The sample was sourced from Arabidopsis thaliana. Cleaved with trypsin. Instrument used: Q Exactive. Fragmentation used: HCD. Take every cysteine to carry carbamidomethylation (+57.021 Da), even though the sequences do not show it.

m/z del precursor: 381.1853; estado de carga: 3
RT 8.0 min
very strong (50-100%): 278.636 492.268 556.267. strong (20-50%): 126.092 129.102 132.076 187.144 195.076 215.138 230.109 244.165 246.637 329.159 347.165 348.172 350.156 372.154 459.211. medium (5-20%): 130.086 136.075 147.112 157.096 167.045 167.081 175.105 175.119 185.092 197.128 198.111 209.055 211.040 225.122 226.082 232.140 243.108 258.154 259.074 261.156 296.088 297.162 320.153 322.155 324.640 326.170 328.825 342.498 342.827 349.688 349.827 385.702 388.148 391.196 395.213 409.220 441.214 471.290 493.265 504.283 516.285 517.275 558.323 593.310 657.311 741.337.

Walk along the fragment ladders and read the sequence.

Precursor neutral mass is 1140.534 Da (m/z 381.1853, charge state 3+).

Starting from water plus a proton (19.018), the y series reads from the C-terminus:
y1 175.119: +156.101 = R
y2 322.155: +147.036 = M(+15.99)
y3 459.211: +137.056 = H
y4 556.267: +97.056 = P
y5 657.311: +101.044 = T
Delta (MH+ - last y): 484.23 = a gap that this step does not resolve

b series, N-terminal end first, starting from the mass of a proton (1.007):
b2 243.108: +242.101 = possibly N + Q
b3 372.154: +129.046 = E

Between the cleavages of b 372.154 and y 657.311, by the precursor mass: 113.08 = L/I

So far the sequence reads {242.101}ELTPHM(ox)R, with masses in place of the unread parts. Any L could be I.

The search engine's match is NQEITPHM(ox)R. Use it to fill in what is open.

242.101: NQ, 242.102 by calculation
The whole peptide comes to 1140.535 Da, against 1140.534 measured.

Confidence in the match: confident, 99%
Peak labels:
m/z 175.12: y(1)
m/z 198.11: y(3)-64(2+)
m/z 226.08: b(2)-17
m/z 230.11: y(3)(2+)
m/z 243.11: b(2)
m/z 246.64: y(4)-64(2+)
m/z 258.15: y(2)-64
m/z 278.64: y(4)(2+)
m/z 297.16: y(5)-64(2+)
m/z 320.15: y(5)-18(2+)
m/z 322.16: y(2)
m/z 329.16: y(5)(2+)
m/z 372.15: b(3)
m/z 385.70: y(6)(2+)
m/z 395.21: y(3)-64
m/z 441.21: y(7)-18(2+)
m/z 459.21: y(3)
m/z 492.27: y(4)-64
m/z 556.27: y(4)
m/z 593.31: y(5)-64
m/z 657.31: y(5)